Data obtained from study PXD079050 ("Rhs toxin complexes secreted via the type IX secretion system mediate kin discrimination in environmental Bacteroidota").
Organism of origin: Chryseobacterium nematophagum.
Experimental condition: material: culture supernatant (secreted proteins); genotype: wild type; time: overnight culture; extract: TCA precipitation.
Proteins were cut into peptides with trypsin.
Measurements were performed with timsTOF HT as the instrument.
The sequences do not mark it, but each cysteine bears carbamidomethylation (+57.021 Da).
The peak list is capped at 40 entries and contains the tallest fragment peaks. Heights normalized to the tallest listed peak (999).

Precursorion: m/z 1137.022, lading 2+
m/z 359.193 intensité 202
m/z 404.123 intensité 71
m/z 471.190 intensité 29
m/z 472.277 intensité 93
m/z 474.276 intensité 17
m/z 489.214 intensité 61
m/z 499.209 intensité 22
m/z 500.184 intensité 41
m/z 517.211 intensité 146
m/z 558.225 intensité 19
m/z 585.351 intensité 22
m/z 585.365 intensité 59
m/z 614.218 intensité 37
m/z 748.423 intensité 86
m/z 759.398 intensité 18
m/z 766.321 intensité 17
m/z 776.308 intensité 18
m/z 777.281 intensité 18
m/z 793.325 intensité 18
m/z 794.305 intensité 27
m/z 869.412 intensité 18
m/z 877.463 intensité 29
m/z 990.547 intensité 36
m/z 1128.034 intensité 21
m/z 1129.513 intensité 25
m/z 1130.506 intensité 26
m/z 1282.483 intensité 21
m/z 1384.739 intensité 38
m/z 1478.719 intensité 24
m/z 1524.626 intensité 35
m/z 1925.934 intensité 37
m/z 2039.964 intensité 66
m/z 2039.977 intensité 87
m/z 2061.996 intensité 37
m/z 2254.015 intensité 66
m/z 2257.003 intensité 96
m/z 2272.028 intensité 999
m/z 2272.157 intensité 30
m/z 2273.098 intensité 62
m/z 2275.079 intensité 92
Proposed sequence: CANGTGGYCDNLLEYLLPDK
Confidence in the match: 90%
Modifications: only the fixed ones
Intensity explained: 18%
Bond coverage: 6 of 19
Observed mass: 2272.029 Da
Peak assignments:
* 359.193 = y3+
* 472.277 = y4+
* 585.365 = y5+
* 748.423 = y6+
* 877.463 = y7+
* 990.547 = y8+